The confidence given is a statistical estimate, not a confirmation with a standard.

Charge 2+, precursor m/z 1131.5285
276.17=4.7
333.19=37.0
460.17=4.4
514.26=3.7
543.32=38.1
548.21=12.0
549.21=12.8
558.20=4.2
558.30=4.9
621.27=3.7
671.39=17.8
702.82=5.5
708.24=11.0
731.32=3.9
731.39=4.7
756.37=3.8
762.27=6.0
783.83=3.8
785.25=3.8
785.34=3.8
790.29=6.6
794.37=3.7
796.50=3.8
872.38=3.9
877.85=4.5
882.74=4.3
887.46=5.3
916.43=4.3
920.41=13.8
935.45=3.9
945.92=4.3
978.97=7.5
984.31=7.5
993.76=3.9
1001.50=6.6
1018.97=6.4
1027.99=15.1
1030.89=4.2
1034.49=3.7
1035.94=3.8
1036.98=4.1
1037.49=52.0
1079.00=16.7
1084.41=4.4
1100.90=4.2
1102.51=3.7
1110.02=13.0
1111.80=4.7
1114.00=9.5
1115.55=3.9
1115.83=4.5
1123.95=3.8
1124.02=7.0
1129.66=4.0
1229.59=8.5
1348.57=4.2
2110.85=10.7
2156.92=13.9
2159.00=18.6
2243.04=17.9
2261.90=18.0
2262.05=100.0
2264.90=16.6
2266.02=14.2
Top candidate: (carb)-FDGNAC(cam)VLLNNNSEQPIGTR (85%)
Modified residues: carbamylation on the N-terminus and carbamidomethylation on C6
Chemical formula: C93H148N30O34S
Monoisotopic mass: 2261.0495 Da
Share of listed intensity explained: 43%
Bond coverage: 11 of 19
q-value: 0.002
Protein's organism: Escherichia coli
Neutral mass: 2261.042 Da
Order not shown by the fragments: F1-D2, G3-A5, V7-L8, S13-E14, P16-I17, G18-R20
Assignments: 333.19 y3+ | 543.32 y5+ | 671.39 y6+ | 887.46 y8+ | 1001.50 y9+ | 1115.55 y10+ | 1229.59 y11+ | 978.97 y18++ | 548.21 b5+ | 708.24 b6+ | 920.41 b8+ | 1027.99 y19-NH3++ | 790.29 b7-NH3+ | 2262.05 prec+

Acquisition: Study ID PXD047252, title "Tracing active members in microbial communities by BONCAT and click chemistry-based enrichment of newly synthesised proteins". The study's record names Saccharomyces cerevisiae and Escherichia coli str. K-12 substr. W3110. The sample: extract: newly synthesised protein eluate (amino acid-blocked streptavidin beads). Enzymatic digestion was performed using trypsin. Acquired on Bruker Daltonics timsTOF series.